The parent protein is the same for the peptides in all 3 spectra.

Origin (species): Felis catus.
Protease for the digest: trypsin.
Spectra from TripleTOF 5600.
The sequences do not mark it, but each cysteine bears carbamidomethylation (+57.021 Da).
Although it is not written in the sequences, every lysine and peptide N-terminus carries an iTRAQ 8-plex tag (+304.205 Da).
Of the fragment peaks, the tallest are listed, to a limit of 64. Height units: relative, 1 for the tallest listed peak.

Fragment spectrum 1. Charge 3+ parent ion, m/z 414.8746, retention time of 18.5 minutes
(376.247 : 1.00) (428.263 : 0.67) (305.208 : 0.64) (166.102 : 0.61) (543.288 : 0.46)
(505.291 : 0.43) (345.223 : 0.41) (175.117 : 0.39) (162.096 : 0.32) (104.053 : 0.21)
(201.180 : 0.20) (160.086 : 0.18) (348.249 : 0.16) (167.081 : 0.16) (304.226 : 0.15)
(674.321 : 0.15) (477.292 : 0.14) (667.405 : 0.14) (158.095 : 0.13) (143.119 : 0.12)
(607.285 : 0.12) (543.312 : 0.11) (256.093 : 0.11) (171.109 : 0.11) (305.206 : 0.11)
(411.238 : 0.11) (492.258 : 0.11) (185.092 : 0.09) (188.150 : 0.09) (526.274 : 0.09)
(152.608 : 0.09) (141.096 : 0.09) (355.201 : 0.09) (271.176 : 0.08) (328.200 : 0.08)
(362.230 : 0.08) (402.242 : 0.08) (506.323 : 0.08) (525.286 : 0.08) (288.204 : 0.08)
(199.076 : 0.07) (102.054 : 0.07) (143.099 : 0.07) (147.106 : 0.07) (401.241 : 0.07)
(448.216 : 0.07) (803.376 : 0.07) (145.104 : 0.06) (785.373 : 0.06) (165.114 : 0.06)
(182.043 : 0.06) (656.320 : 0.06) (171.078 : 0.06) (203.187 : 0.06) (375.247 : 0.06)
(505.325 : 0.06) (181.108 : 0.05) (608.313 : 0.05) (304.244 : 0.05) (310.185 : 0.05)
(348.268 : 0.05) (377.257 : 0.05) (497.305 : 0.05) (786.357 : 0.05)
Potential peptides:
#1 AEMDM(ox)GLR (confidence 99%)
Annotated peaks: 175.117 is y1+ | 288.204 is y2+ | 345.223 is y3+ | 492.258 is y4+ | 607.285 is y5+ | 376.247 is b1+ | 505.291 is b2+ | 271.176 is y2-NH3+ | 328.200 is y3-NH3+ | 428.263 is y4-CH4SO+ | 543.288 is y5-CH4SO+ | 477.292 is a2+ | 102.054 is immonium E | 104.053 is immonium M

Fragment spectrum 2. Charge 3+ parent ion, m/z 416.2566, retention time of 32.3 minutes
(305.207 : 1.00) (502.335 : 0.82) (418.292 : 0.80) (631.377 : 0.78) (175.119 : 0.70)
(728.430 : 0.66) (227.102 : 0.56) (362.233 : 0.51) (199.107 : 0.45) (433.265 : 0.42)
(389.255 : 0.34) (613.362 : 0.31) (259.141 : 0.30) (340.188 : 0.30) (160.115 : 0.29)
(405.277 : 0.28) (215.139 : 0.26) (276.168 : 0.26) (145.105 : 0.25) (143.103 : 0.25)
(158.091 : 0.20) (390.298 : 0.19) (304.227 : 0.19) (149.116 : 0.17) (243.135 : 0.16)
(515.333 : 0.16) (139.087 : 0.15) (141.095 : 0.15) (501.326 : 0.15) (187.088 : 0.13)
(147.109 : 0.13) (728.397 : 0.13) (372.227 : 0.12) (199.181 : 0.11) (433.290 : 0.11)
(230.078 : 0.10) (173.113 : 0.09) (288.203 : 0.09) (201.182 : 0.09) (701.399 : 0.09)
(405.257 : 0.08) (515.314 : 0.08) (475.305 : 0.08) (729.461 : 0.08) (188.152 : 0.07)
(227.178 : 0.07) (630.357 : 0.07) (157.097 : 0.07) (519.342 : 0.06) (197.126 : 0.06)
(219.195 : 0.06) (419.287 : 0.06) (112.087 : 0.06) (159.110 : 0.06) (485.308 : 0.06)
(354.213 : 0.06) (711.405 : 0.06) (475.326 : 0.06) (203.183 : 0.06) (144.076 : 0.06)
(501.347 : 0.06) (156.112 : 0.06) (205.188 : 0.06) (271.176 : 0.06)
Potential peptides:
#1 ITPELLTR (confidence 99%)
Annotated peaks: 175.119 is y1+ | 276.168 is y2+ | 389.255 is y3+ | 502.335 is y4+ | 631.377 is y5+ | 728.430 is y6+ | 418.292 is b1+ | 519.342 is b2+ | 158.091 is y1-NH3+ | 259.141 is y2-NH3+ | 372.227 is y3-NH3+ | 485.308 is y4-NH3+ | 613.362 is y5-H2O+ | 711.405 is y6-NH3+ | 501.326 is b2-H2O+ | 390.298 is a1+ | 199.107 is TP internal | 215.139 is LT internal | 227.102 is PE internal | 243.135 is EL internal | 340.188 is PEL internal | 112.087 is immonium R-NH3

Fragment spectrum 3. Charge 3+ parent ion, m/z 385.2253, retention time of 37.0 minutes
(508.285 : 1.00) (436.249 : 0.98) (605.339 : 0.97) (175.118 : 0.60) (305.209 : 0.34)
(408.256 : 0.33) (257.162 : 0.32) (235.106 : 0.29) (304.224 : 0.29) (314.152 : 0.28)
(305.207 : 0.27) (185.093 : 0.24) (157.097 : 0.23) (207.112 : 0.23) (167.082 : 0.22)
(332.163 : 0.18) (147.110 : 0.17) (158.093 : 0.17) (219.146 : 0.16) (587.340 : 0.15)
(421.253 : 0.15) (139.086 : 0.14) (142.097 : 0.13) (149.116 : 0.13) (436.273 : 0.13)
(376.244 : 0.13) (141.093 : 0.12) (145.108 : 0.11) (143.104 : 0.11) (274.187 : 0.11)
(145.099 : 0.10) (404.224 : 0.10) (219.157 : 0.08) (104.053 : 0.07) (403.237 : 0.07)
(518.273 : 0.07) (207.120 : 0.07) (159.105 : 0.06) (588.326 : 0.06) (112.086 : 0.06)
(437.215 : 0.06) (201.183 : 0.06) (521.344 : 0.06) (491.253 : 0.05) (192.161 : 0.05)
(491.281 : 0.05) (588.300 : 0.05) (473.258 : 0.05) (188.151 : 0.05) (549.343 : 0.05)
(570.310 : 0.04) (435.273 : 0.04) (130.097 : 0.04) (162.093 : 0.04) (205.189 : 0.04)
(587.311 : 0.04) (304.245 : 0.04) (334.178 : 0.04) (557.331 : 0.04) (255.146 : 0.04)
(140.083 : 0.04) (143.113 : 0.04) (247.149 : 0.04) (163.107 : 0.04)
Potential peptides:
#1 MLPSFVR (confidence 99%)
Annotated peaks: 175.118 is y1+ | 274.187 is y2+ | 421.253 is y3+ | 508.285 is y4+ | 605.339 is y5+ | 436.249 is b1+ | 549.343 is b2+ | 158.093 is y1-NH3+ | 257.162 is y2-NH3+ | 404.224 is y3-NH3+ | 491.253 is y4-NH3+ | 587.340 is y5-H2O+ | 408.256 is a1+ | 521.344 is a2+ | 157.097 is PS-CO internal | 167.082 is PS-H2O internal | 185.093 is PS internal | 207.112 is SF-CO internal | 235.106 is SF internal | 104.053 is immonium M | 112.086 is immonium R-NH3 | 305.209 is tag ion

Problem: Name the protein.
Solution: hexokinase (HK1, A0ABI7Y7U3).

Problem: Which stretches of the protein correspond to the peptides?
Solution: ITPELLTR (463-470), AEMDMGLR (632-639), MLPSFVR (650-656).

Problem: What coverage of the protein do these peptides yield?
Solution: Sequence coverage: 23/1056 residues, 2%.